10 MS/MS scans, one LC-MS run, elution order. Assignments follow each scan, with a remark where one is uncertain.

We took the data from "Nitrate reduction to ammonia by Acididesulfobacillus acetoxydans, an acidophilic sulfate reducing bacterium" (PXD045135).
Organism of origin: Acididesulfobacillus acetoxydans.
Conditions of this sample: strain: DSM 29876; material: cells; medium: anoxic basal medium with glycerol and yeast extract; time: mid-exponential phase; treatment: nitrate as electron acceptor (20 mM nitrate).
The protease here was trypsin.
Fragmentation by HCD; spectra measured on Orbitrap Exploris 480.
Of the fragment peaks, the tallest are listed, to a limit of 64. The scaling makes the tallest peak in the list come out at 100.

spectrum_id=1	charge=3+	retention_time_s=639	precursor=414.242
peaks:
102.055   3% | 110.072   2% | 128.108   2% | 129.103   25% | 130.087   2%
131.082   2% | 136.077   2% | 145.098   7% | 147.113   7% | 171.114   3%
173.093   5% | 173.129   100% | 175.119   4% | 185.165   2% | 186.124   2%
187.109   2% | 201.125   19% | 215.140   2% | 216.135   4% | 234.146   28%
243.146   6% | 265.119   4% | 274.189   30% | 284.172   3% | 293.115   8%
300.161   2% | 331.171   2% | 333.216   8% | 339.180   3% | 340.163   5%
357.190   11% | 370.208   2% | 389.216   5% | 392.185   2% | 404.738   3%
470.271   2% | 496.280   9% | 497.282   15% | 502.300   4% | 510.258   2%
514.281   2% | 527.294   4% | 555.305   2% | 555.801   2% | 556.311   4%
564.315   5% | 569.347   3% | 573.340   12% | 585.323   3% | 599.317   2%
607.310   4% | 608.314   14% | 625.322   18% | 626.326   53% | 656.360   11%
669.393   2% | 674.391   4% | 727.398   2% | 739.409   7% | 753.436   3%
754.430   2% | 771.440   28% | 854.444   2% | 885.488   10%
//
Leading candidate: IGGKNPTAIDVR [confident, 99%]
Molecular formula: C53H93N17O17 | Theoretical neutral mass: 1239.6935 Da | Intensity explained: 27% | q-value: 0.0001 | Protein match: RNA polymerase sigma factor 54 interaction domain protein (DEACI_0791, A0A8S0X6T4) | Protein positions: 278-289 | Protein's organism: Acididesulfobacillus acetoxydans
Fragment ions: y2 at 274.19; y7 at 771.44; y5 at 573.34; internal-GGKN at 357.19; y8 at 885.49; b8 at 739.41; internal-GGK at 243.15; y3 at 389.22; y11++ at 564.32; y6 at 674.39; y4 at 502.30; y1 at 175.12; y10-NH3++ at 527.29; y5-NH3 at 556.31; y7-H2O at 753.44; b2 at 171.11; y11-NH3++ at 555.80; b8++ at 370.21; b5 at 470.27; y11-H2O++ at 555.31

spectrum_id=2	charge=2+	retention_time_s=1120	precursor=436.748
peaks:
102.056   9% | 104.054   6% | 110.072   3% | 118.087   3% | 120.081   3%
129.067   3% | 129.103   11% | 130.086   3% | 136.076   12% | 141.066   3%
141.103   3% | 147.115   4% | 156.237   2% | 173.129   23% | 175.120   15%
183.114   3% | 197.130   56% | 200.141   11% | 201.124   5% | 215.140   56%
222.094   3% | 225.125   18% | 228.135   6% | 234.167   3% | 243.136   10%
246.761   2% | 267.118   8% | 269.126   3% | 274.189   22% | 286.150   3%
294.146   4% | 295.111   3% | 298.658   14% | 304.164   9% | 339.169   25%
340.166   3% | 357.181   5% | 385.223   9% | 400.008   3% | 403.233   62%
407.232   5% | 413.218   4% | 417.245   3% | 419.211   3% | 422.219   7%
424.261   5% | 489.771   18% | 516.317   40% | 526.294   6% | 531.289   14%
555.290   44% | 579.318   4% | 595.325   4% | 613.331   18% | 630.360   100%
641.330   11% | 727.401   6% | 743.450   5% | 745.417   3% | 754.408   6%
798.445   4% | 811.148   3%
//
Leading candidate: ELNIERV [confident, 99%]
Molecular formula: C37H65N11O13 | Theoretical neutral mass: 871.4763 Da | Intensity explained: 53% | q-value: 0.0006 | Protein match: Large ribosomal subunit protein uL29 (rpmC, A0A8S0W6U4) | Protein positions: 61-67 | Protein's organism: Acididesulfobacillus acetoxydans
Fragment ions: y5 at 630.36; y3 at 403.23; a2 at 215.14; y4 at 516.32; b3-H2O at 339.17; y2 at 274.19; b2-H2O at 225.13; y5-NH3 at 613.33; internal-LN-CO at 200.14; b2 at 243.14; y3-H2O at 385.22; a1 at 102.06; internal-LN at 228.14; y6 at 743.45; b3 at 357.18; internal-ER at 286.15; y1 at 118.09

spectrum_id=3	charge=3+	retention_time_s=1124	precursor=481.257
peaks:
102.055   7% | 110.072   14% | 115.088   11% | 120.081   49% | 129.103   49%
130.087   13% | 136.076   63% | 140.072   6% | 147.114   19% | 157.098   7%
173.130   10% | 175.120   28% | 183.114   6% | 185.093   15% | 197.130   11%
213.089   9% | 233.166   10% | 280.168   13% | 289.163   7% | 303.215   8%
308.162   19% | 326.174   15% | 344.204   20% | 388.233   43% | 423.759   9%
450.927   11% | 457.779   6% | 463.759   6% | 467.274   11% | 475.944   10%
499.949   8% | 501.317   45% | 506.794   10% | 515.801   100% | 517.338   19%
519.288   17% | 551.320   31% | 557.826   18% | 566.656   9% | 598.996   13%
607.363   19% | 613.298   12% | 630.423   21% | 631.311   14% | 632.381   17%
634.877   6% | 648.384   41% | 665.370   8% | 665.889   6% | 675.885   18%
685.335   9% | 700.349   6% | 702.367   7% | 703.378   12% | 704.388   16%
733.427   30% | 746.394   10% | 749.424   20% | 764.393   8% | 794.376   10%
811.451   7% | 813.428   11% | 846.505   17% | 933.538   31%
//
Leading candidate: KNADTTYFIVNR [confident, 99%]
Molecular formula: C64H100N18O20 | Theoretical neutral mass: 1440.7361 Da | Intensity explained: 28% | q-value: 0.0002 | Protein match: Aminodeoxyfutalosine synthase (mqnE, A0A8S0WGB4) | Protein positions: 51-62 | Protein's organism: Acididesulfobacillus acetoxydans
Fragment ions: immonium Y at 136.08; immonium F at 120.08; y4 at 501.32; y3 at 388.23; y5 at 648.38; y1 at 175.12; b6 at 631.31; b6-H2O at 613.30; b7 at 794.38; y6 at 811.45; y2 at 289.16
Probable co-eluting peptide: IDRENGKISLGLK [z=3] - y1 at 147.11; y5 at 517.34; y6 at 630.42; b6 at 685.34; b7 at 813.43

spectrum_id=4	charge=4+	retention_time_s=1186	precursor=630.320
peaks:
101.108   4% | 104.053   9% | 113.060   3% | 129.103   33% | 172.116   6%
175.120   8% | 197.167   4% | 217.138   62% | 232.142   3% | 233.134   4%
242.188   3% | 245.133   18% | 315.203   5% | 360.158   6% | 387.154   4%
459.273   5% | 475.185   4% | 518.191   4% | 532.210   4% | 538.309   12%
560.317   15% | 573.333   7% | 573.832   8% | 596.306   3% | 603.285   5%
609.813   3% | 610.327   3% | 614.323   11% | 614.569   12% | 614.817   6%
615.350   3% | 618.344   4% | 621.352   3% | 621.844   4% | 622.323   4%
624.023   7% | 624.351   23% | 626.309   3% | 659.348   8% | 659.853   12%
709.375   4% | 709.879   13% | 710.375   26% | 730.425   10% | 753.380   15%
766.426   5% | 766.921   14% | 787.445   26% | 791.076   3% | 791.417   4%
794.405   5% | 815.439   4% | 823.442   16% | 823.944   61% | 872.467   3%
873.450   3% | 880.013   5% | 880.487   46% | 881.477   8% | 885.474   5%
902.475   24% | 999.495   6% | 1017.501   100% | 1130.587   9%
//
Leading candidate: MLKKEPFDVNDSVTGDQGEIPAK [tentative, 45%]; alternatively M(ox)LELNRPEWTDEKTGELERR [doubtful, 10%]
More than one sequence is compatible with the scan.
Fragment ions (first sequence): a2 at 217.14; y1-H2O at 129.10; b2 at 245.13; immonium M at 104.05; b14-NH3++ at 794.41; y3 at 315.20; immonium K at 101.11
Probable co-eluting peptide: MIDDGVATNLGR [z=2] - y1 at 175.12; y2 at 232.14; b3 at 360.16; b4 at 475.19; b5 at 532.21; y5 at 560.32; y7 at 730.43; y8 at 787.45; y9 at 902.48; y10 at 1017.50; y11 at 1130.59

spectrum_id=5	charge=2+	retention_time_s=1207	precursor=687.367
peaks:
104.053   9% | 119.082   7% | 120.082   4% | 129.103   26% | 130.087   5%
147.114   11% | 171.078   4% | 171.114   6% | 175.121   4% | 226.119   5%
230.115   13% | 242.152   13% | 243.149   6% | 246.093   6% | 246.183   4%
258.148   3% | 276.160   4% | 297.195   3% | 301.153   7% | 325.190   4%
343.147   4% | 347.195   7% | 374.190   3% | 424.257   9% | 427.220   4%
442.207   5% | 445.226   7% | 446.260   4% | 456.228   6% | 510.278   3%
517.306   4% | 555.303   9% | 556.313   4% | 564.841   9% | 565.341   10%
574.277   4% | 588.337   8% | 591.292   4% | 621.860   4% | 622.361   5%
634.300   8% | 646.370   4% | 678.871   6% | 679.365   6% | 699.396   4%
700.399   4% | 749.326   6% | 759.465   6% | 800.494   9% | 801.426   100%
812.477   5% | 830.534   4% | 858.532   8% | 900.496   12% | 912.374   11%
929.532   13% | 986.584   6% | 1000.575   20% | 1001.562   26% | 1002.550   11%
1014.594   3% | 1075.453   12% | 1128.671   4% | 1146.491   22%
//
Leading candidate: LGAMTVPISGGNTR [fairly confident, 90%]
Molecular formula: C57H100N18O19S | Theoretical neutral mass: 1372.7133 Da | Intensity explained: 29% | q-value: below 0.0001 | Protein match: Phenylacetate-coenzyme A ligase (DEACI_0825, A0A8S0XCR7) | Protein positions: 140-153 | Protein's organism: Acididesulfobacillus acetoxydans
Fragment ions: y8 at 801.43; b3 at 242.15; y9 at 900.50; immonium M at 104.05; b6-H2O at 555.30; b2 at 171.11; b5-H2O at 456.23; y1 at 175.12; y6 at 591.29; internal-ISG at 258.15
Probable co-eluting peptide: MNKAELVAAVAEK [z=2] - y1 at 147.11; b2 at 246.09; y2 at 276.16; y3 at 347.20; b3 at 374.19; b4 at 445.23; y5 at 517.31; y6 at 588.34; y8 at 800.49; y9 at 929.53; y10 at 1000.58; y11 at 1128.67

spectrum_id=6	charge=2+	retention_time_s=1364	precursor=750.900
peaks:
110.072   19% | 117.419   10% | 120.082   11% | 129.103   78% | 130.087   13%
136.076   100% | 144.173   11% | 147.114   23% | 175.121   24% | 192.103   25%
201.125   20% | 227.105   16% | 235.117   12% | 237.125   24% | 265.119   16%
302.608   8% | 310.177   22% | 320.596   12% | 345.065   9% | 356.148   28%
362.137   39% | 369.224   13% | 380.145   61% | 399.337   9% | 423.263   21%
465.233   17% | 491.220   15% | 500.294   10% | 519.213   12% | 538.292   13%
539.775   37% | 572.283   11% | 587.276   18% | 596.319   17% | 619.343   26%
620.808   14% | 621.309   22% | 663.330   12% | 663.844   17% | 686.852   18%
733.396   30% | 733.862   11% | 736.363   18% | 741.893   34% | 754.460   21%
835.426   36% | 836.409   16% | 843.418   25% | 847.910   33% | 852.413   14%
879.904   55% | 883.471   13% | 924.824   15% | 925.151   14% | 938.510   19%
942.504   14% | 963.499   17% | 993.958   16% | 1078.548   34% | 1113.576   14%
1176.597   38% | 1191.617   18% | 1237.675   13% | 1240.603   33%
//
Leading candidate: MRDSFVVKDLYK [fairly confident, 90%]
Molecular formula: C68H109N17O19S | Theoretical neutral mass: 1499.7806 Da | Intensity explained: 34% | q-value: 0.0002 | Protein match: Protein FixC (DEACI_2543, A0A8S0VXG4) | Protein positions: 350-361 | Protein's organism: Acididesulfobacillus acetoxydans
Fragment ions: immonium Y at 136.08; y1-H2O at 129.10; b9++ at 539.78; b7 at 835.43; b9 at 1078.55; p-H2O++ at 741.89; y1 at 147.11; y2 at 310.18; y3 at 423.26; b6 at 736.36; b10 at 1191.62; b8 at 963.50; b10++ at 596.32; y4 at 538.29; y1-NH3 at 130.09; immonium F at 120.08

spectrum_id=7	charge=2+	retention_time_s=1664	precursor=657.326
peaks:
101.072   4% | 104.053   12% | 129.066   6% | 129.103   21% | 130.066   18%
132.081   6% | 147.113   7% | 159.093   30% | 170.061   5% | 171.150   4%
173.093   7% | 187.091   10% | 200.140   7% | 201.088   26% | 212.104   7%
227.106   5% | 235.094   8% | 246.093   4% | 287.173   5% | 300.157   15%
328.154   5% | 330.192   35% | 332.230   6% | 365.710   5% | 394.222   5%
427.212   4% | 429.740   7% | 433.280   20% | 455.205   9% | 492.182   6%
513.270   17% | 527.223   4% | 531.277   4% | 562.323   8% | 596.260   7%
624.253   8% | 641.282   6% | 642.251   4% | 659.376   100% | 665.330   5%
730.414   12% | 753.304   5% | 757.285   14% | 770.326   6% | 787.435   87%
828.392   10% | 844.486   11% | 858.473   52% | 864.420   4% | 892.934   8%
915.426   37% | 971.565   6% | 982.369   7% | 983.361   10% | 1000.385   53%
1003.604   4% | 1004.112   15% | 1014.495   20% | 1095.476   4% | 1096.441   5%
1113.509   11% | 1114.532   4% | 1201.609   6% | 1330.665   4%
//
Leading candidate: AEVVSYEDFVR [fairly confident, 90%]
Molecular formula: C59H88N14O20 | Theoretical neutral mass: 1312.6299 Da | Intensity explained: 14% | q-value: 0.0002 | Protein match: Ribosome-binding ATPase YchF (ychF, A0A8S0WVQ8) | Protein positions: 322-332 | Protein's organism: Acididesulfobacillus acetoxydans
Fragment ions: y7 at 915.43; b2 at 201.09; y8 at 1014.50; b3 at 300.16; y6 at 828.39; a2 at 173.09; y5 at 665.33
Probable co-eluting peptide: WGPNWEDDLAGAPETGKK [z=3] - y1 at 147.11; y3 at 332.23; y4 at 433.28; b4 at 455.21; y5 at 562.32; b5 at 641.28; y6 at 659.38; y7 at 730.41; b6 at 770.33; y8 at 787.44; y9 at 858.47; b8 at 1000.39; y12 at 1201.61; y13 at 1330.67

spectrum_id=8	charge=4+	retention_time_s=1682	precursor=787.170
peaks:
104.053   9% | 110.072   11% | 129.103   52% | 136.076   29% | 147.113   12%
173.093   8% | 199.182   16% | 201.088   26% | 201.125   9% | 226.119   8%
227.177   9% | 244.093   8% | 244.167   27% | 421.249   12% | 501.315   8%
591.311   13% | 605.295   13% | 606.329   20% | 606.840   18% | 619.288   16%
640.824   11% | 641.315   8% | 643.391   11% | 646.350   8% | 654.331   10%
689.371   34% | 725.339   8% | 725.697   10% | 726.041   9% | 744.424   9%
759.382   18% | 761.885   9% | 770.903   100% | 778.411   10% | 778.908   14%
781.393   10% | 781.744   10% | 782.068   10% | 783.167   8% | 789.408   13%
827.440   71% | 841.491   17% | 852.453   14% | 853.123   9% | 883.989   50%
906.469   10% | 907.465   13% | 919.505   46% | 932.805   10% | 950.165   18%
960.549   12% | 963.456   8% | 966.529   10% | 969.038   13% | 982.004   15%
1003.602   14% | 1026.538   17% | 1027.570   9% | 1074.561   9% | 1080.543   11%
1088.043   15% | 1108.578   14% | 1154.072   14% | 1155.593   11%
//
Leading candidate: AEVKYPDKYDVALLYSSRPAQTAGVFTR [fairly confident, 90%]
Molecular formula: C143H221N37O43 | Theoretical neutral mass: 3144.6244 Da | Intensity explained: 45% | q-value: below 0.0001 | Protein match: Arginine biosynthesis bifunctional protein ArgJ (argJ, A0A8S0XAR5) | Protein positions: 50-77 | Protein's organism: Acididesulfobacillus acetoxydans
Fragment ions: y14++ at 770.90; y15++ at 827.44; y16++ at 883.99; y17++ at 919.51; y13++ at 689.37; immonium Y at 136.08; b2 at 201.09; y19++ at 1026.54; internal-LL-CO at 199.18; y23+++ at 852.45; b10++ at 605.30; b5 at 591.31; y18++ at 969.04; y21+++ at 781.74; internal-LL at 227.18; y14-H2O++ at 761.89; y18+++ at 646.35; a2 at 173.09

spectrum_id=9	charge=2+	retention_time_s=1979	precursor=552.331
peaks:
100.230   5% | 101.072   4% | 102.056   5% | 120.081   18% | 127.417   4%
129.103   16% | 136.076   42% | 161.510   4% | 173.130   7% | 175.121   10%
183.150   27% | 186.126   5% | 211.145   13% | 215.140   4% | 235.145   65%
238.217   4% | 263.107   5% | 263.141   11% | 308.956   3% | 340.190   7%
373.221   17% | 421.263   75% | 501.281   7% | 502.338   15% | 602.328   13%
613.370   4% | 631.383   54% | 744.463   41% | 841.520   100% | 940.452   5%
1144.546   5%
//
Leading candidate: YVPLETLLR [confident, 99%]
Molecular formula: C52H86N12O14 | Theoretical neutral mass: 1102.6386 Da | Intensity explained: 82% | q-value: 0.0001 | Protein match: Riboflavin biosynthesis protein RibD (DEACI_2503, A0A8S0WPC9) | Protein positions: 280-288 | Protein's organism: Acididesulfobacillus acetoxydans
Fragment ions: y7 at 841.52; y7++ at 421.26; a2 at 235.15; y5 at 631.38; immonium Y at 136.08; y6 at 744.46; internal-PL-CO at 183.15; y4 at 502.34; b5 at 602.33; internal-PL at 211.15; b2 at 263.14; y1 at 175.12; internal-PLE at 340.19; immonium E at 102.06; y5-H2O at 613.37; internal-TL at 215.14

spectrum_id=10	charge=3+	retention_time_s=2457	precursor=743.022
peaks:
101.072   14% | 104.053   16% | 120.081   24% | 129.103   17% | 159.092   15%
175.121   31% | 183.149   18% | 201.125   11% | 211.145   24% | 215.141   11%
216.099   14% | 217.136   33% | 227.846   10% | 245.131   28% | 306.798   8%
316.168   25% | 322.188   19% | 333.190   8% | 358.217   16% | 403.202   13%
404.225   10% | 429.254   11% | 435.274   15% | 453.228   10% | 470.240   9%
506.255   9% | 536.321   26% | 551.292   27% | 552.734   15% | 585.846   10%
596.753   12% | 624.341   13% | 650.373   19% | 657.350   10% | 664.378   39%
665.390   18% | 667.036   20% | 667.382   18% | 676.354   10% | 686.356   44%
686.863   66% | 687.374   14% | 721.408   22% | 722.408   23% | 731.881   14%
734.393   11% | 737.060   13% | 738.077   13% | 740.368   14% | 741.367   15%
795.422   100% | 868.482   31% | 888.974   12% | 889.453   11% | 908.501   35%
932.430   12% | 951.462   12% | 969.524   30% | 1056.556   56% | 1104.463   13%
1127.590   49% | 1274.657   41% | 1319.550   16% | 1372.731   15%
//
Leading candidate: WNIHSMYGDSQIMQTLFR [fairly confident, 90%]
Molecular formula: C99H147N27O28S2 | Theoretical neutral mass: 2226.0350 Da | Intensity explained: 28% | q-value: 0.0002 | Protein match: nitrate reductase (quinone) (DEACI_1355, A0A8S0WF62) | Protein positions: 1088-1105 | Protein's organism: Acididesulfobacillus acetoxydans
Fragment ions: y6 at 795.42; y5 at 664.38; y7 at 908.50; y1 at 175.12; y4 at 536.32; immonium F at 120.08; y2 at 322.19; b11 at 1319.55; immonium M at 104.05; y3 at 435.27; immonium W at 159.09; b9++ at 552.73; immonium Q at 101.07; b9 at 1104.46
Probable co-eluting peptide: IPFASTFAVFATGR [z=2] - b2 at 211.15; y3 at 333.19; b3 at 358.22; y4 at 404.23; b4 at 429.25; y5 at 551.29; y9 at 969.52; y10 at 1056.56; y11 at 1127.59; y12 at 1274.66